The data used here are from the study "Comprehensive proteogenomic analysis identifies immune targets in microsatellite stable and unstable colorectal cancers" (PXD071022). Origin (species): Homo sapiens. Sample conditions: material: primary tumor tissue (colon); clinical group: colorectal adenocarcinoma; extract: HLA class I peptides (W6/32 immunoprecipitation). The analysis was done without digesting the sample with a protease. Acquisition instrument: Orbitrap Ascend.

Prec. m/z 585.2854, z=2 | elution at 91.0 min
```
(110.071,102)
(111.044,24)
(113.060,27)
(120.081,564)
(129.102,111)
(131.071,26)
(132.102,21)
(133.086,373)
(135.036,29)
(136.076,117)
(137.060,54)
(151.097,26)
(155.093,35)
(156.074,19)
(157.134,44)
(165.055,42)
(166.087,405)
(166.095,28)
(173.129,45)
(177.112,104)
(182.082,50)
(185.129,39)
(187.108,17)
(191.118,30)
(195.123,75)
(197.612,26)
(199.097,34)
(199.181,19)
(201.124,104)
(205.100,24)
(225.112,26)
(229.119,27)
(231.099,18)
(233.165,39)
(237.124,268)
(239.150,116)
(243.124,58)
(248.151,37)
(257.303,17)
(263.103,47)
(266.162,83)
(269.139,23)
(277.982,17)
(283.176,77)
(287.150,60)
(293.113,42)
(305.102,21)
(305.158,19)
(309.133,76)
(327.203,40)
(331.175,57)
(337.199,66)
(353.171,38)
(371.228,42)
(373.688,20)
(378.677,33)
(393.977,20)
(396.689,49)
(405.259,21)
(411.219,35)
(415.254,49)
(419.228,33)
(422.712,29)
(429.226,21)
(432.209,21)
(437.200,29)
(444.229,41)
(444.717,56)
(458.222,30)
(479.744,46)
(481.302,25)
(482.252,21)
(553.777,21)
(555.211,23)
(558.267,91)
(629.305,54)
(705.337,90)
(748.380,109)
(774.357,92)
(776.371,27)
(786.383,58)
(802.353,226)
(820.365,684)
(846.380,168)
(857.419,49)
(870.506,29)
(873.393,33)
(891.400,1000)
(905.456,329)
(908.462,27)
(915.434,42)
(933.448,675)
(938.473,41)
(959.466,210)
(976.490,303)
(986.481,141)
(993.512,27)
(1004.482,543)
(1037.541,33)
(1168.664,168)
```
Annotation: y1 +F (166.087); y2 +A (237.124); b2 +HK (266.162); b3 +Y (429.226); b4 +E (558.267); b5 +F (705.337); b5++ (353.171); b6 +D (820.365); b7 +L (933.448); b8 +A (1004.482); b2-H2O (248.151); b3-H2O (411.219); b6-H2O (802.353); b7-H2O (915.434); b7-H2O++ (458.222); b8-H2O (986.481); a7 (905.456); a8 (976.490); internal LA-CO (157.134); internal LA (185.129); internal DL-CO (201.124); internal DL (229.119); internal FD (263.103); internal YE (293.113); internal YEFD (555.211); imm H (110.071); imm F (120.081); imm Y (136.076)
Peptide: HKYEFDLAF
Posterior probability: 99%
Calculated mass: 1168.5553 Da | Precursor mass error: +0.8 ppm | Backbone bonds with an ion: 7 of 8 | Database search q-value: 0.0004 | Protein: Inositol 1,4,5-trisphosphate receptor-interacting protein (ITPRIP, Q8IWB1) | Residues whose order the peaks leave open: H1-K2